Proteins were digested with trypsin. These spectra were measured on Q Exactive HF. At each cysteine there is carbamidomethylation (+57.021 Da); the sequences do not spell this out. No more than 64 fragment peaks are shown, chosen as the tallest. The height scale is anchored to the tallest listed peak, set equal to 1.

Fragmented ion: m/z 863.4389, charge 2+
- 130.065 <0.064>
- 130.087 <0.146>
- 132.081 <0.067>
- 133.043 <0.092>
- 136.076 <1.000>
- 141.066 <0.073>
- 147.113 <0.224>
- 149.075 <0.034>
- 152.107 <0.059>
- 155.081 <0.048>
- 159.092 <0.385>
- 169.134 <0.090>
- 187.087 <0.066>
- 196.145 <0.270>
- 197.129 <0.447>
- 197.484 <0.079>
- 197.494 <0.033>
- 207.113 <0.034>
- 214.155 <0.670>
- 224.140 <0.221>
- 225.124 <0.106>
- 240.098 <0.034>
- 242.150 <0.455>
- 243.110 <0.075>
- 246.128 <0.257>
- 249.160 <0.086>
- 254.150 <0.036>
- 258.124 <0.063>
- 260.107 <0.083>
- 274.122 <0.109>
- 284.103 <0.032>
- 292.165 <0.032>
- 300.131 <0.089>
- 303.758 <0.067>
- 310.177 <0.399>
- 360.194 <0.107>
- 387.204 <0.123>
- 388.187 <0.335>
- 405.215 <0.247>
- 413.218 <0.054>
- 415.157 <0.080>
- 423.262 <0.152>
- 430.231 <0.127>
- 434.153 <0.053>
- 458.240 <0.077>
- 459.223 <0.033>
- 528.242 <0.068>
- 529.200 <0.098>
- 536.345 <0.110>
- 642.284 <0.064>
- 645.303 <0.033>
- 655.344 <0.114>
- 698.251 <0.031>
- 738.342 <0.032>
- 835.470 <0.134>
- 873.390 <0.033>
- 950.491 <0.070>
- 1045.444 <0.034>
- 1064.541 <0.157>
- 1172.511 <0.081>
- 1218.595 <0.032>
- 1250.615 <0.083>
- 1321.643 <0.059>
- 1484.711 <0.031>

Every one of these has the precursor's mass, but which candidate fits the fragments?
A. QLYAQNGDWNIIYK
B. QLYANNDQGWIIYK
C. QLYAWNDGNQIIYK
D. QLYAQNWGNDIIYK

C fits best.

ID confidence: 99%
Peak labels:
* 130.09 = y1-NH3
* 136.08 = Y immonium
* 147.11 = y1
* 159.09 = W immonium
* 214.16 = a2
* 224.14 = b2-H2O
* 225.12 = b2-NH3
* 242.15 = b2
* 243.11 = int. NQ
* 258.12 = int. AW
* 292.17 = y2-H2O
* 300.13 = int. GNQ
* 310.18 = y2
* 387.20 = b3-H2O
* 388.19 = b3-NH3
* 405.22 = b3
* 413.22 = int. GNQI
* 415.16 = int. DGNQ
* 423.26 = y3
* 458.24 = b4-H2O
* 459.22 = b4-NH3
* 536.35 = y4
* 645.30 = b5-NH3
* 835.47 = y7
* 873.39 = b7-H2O
* 950.49 = y8
* 1045.44 = b9-NH3
* 1064.54 = y9
* 1172.51 = b10-H2O
* 1250.62 = y10
* 1321.64 = y11
* 1484.71 = y12